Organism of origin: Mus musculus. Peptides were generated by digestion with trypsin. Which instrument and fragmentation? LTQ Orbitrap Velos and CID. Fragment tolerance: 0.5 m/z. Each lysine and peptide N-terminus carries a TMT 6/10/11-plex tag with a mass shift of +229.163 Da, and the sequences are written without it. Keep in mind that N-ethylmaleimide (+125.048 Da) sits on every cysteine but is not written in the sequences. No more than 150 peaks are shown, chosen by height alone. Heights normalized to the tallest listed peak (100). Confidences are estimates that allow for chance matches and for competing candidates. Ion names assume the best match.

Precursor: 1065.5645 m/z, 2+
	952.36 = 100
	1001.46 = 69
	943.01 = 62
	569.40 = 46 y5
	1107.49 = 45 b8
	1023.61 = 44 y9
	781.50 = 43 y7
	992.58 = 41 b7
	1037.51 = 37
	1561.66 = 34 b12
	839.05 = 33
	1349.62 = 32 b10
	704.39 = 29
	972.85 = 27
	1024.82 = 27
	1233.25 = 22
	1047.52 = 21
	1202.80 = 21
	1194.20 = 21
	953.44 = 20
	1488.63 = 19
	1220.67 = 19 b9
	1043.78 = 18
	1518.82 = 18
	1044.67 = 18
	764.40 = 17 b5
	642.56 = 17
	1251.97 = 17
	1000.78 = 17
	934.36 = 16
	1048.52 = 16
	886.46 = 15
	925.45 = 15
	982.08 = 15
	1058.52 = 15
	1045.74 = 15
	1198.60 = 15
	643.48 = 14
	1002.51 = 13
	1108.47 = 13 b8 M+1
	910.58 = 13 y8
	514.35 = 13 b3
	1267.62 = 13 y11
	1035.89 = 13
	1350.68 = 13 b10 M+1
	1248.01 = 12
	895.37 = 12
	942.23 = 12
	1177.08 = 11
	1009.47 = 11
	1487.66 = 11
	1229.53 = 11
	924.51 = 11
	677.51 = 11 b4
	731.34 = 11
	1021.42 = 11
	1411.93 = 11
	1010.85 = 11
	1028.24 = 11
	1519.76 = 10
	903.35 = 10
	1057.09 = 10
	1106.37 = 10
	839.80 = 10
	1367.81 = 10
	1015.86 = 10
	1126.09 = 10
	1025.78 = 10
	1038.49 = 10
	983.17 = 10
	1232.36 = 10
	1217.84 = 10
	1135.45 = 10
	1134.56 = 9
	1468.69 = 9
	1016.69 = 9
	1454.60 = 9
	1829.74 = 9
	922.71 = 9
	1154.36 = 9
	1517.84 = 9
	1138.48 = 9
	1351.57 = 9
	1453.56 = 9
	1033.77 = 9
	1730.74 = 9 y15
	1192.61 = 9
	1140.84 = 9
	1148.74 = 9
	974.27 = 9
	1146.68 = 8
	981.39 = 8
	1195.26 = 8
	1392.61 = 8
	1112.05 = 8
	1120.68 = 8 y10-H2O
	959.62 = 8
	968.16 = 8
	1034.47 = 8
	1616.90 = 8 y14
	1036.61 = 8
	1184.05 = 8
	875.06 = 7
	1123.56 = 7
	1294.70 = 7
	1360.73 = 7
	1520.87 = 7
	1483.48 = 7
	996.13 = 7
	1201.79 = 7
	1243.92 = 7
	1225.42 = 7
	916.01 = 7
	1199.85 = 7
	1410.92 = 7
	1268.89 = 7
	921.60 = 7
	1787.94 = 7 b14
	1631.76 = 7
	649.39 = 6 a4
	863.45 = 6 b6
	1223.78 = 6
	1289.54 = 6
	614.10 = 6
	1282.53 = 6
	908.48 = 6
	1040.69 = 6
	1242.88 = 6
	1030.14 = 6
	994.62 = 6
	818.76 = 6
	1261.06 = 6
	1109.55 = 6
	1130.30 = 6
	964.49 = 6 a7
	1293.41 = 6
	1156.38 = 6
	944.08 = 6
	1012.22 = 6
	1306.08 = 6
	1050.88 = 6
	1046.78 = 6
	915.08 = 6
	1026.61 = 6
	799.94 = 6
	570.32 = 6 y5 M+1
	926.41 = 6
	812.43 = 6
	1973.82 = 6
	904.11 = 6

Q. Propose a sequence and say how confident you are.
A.
1) AVNYSVEDIEPDLLAPR	probable, 90%